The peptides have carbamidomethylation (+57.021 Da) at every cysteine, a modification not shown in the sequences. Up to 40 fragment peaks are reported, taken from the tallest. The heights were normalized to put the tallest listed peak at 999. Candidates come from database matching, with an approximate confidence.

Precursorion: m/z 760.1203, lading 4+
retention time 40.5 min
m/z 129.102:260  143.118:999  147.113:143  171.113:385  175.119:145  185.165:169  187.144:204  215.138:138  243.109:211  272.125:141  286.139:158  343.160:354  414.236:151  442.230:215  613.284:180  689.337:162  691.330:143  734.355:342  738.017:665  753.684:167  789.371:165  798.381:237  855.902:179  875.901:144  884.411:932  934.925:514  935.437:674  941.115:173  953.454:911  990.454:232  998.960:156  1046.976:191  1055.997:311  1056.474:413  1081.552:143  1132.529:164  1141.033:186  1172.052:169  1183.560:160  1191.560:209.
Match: AVDGVTLTGINQTGDQSGQNKPGSVSSYEK, 99%
Chemical formula: C126H205N37O50 | Calculated mass: 3036.4636 Da | Mass error: -3.8 ppm | Explained intensity: 80% | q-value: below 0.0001 | Species: Mus musculus | Measured neutral mass: 3036.452 Da
Explained peaks:
- a2, 143.118
- y17(2+), 884.411
- y9, 953.454
- y9-18, 935.437
- y18(2+), 934.925
- b2, 171.113
- b4, 343.160
- y14(2+), 734.355
- y20(2+), 1055.997
- y1-18, 129.102
- y15(2+), 798.381
- y19-17(2+), 990.454
- b5, 442.230
- NQ internal, 243.109
- y23(2+), 1191.560
- TL-28 internal, 187.144
- y20-18(2+), 1046.976
- y22(2+), 1141.033
- y5, 613.284
- y16(2+), 855.902
- y15-18(2+), 789.371
- y22-17(2+), 1132.529
- b3, 286.139
- y19(2+), 998.960
- a5, 414.236
- y17-17(2+), 875.901
- y1, 147.113
- y10, 1081.552
- VDG internal, 272.125
- TL internal, 215.138

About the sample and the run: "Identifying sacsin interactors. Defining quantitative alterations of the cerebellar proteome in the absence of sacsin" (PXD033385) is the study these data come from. Species listed for the study: Homo sapiens and Mus musculus. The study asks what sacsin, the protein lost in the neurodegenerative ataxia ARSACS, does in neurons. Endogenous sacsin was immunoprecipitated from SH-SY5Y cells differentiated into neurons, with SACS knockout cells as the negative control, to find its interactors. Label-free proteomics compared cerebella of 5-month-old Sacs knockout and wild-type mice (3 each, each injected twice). Recorded for this sample: strain: C57BL/6; material: cerebellum; genotype: wild type; extract: whole tissue lysate (8 M urea); method: Orbitrap Exploris 480. Proteolytic enzyme: trypsin. Ions fragmented via HCD.